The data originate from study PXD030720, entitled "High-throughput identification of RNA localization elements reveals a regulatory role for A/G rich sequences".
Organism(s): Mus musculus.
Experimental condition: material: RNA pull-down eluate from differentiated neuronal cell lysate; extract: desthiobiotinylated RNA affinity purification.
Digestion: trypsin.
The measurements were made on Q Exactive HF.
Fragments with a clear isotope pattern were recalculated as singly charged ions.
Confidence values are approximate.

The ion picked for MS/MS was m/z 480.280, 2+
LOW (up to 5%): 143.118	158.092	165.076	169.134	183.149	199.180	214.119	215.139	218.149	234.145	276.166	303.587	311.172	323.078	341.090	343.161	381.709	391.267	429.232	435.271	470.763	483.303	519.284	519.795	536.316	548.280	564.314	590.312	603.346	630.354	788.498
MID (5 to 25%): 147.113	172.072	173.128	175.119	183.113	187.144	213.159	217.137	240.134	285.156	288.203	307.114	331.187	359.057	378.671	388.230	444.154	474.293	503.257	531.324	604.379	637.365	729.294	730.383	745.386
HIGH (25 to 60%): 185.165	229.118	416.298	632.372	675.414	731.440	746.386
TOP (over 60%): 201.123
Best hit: DLVTDLRK
Conf.: 98%
Modified residues: none; Calculated monoisotopic mass: 958.5447 Da; Cleavages seen: 5 of 7; From protein: D-glucuronyl C5-epimerase (Glce, Q9EPS3); Location: 354-361; Taxon: Mus musculus; Observed mass: 958.545 Da
Matched peaks: 201.123 a2 | 632.372 y5 | 229.118 b2 | 731.440 y6 | 416.298 y3 | 531.324 y4 | 147.113 y1 | 429.232 b4